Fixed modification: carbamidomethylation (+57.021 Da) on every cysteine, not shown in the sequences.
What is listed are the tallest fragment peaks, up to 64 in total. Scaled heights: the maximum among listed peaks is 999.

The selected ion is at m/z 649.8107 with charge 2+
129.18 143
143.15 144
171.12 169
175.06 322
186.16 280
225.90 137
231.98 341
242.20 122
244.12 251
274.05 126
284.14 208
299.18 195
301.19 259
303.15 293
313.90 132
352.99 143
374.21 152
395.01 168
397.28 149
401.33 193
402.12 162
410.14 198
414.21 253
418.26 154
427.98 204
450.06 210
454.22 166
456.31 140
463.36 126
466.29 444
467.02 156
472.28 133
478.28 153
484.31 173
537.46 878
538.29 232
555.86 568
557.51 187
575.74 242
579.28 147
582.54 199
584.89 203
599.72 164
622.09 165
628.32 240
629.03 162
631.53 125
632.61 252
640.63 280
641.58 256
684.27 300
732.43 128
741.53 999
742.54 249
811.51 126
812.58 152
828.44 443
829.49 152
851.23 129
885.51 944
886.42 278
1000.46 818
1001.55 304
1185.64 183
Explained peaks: y1 at 175.06 | y2 at 231.98 | y3 at 303.15 | y4 at 466.29 | y5 at 537.46 | y6 at 684.27 | y7 at 741.53 | y8 at 828.44 | y9 at 885.51 | y10 at 1000.46 | y12 at 1185.64 | b2 at 171.12 | b3 at 299.18 | b4 at 414.21 | y11-H2O++ at 555.86 | b4-NH3 at 397.28 | b5-NH3 at 454.22 | a2 at 143.15 | y5 iso1 at 538.29 | y7 iso1 at 742.54 | y8 iso1 at 829.49 | y9 iso1 at 886.42 | y10 iso1 at 1001.55
Rank 1: LGQDGSGFAYAGR
Estimated confidence: 0.99
Alternative assignments: -
Monoisotopic mass: 1297.6051 Da
Error: +1.3 ppm
Explained intensity: 55%
Bond coverage: 12 of 12
Observed mass: 1297.607 Da

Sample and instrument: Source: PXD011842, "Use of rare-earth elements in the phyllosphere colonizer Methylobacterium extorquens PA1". The sample under study is from Methylorubrum extorquens PA1. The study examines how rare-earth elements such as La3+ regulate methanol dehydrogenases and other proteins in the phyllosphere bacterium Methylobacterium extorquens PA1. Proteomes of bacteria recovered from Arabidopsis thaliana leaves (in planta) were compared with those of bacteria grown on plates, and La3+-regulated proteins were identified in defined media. Sample conditions: strain: PA1; material: bacterial cells. The protease used was trypsin. These are HCD spectra acquired on Orbitrap Fusion. Fragment tolerance: 0.5 m/z.